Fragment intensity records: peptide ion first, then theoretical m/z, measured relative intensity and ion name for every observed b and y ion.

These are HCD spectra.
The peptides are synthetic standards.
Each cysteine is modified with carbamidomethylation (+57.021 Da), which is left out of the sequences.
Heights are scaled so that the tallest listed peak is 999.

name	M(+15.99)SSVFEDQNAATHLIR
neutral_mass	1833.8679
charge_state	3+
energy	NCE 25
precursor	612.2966
175.119:50 y1
235.075:400 b2
269.677:20 y4^2
288.203:40 y2
320.200:20 y5^2
322.107:70 b3
355.719:30 y6^2
391.238:20 y7^2
401.287:40 y3
421.175:60 b4
448.259:30 y8^2
512.288:70 y9^2
538.346:70 y4
568.244:30 b5
569.802:210 y10^2
634.323:340 y11^2
639.394:100 y5
697.286:20 b6
707.857:999 y12^2
710.431:140 y6
757.392:350 y13^2
781.468:70 y7
800.908:490 y14^2
812.313:20 b7
844.424:170 y15^2
895.511:60 y8
1023.569:20 y9
1138.596:20 y10
END

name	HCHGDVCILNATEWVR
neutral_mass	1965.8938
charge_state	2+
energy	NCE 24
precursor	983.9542
175.119:210 y1
298.097:999 b2
435.156:120 b3
460.267:180 y3
607.204:330 b5
706.273:240 b6
761.394:130 y6
835.409:799 y14^2
875.437:180 y7
915.425:649 y15^2
979.387:120 b8
988.521:190 y8
1101.605:90 y9
1206.514:110 b10
1261.636:240 y10
1360.704:380 y11
1532.753:380 y13
1669.812:609 y14
END

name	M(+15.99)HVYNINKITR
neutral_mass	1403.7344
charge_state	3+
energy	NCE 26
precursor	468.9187
175.119:60 y1
259.176:100 y4^2
276.167:190 y2
285.102:300 b2
316.198:170 y5^2
331.142:80 b5^2
372.740:90 y6^2
384.170:210 b3
387.684:20 b6^2
389.251:639 y3
429.761:80 y7^2
508.753:10 b8^2
511.293:490 y8^2
517.346:440 y4
547.233:90 b4
560.827:999 y9^2
565.295:10 b9^2
629.357:320 y10^2
631.389:559 y5
661.276:549 b5
744.473:60 y6
774.360:210 b6
858.516:70 y7
888.403:90 b7
1021.579:40 y8
END

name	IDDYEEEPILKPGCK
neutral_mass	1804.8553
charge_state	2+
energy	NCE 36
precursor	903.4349
147.113:30 y1
229.118:100 b2
307.143:110 y2
344.145:360 b3
364.165:100 y3
456.770:20 y8^2
461.218:999 y4
507.209:10 b4
589.313:240 y5
636.251:30 b5
702.397:100 y6
765.294:10 b6
815.481:30 y7
912.534:270 y8
991.389:10 b8
1041.576:30 y9
1170.619:50 y10
1299.661:30 y11
END

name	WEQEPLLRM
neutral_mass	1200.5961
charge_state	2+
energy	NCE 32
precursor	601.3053
150.058:10 y1
306.159:80 y2
315.194:80 y5^2
316.129:210 b2
419.243:70 y3
444.188:80 b3
532.328:40 y4
573.230:30 b4
629.380:999 y5
758.423:290 y6
886.482:709 y7
896.451:10 b7
1015.524:360 y8
END

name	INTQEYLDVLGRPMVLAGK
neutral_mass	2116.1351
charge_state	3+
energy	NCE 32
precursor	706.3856
138.089:10 y3^2
147.113:280 y1
204.134:779 y2
228.134:999 b2
275.171:589 y3
329.182:320 b3
388.255:360 y4
457.241:40 b4
464.773:120 y9^2
487.324:60 y5
521.315:170 y10^2
570.850:480 y11^2
586.283:30 b5
628.363:460 y12^2
684.905:500 y13^2
715.417:260 y7
766.437:899 y14^2
830.958:959 y15^2
862.430:10 b7
871.518:50 y8
894.987:310 y16^2
928.540:460 y9
945.511:589 y17^2
986.022:40 b18^2
1002.533:230 y18^2
1041.624:330 y10
1140.692:180 y11
1255.719:290 y12
1368.803:170 y13
1402.733:10 b12
1531.866:90 y14
1660.909:60 y15
END

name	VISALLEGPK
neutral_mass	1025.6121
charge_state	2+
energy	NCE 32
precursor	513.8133
213.160:150 b2
244.166:40 y2
272.160:40 y5^2
300.192:20 b3
301.187:170 y3
430.230:70 y4
543.314:90 y5
656.398:80 y6
727.435:90 y7
814.467:999 y8
927.551:70 y9
END

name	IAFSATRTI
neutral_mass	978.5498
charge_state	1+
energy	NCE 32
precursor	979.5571
185.128:70 b2
233.150:30 y2
332.197:50 b3
389.251:40 y3
419.229:40 b4
490.266:60 b5
561.336:50 y5
648.367:50 y6
747.415:260 b7
795.436:30 y7
848.462:90 b8
866.473:999 y8
END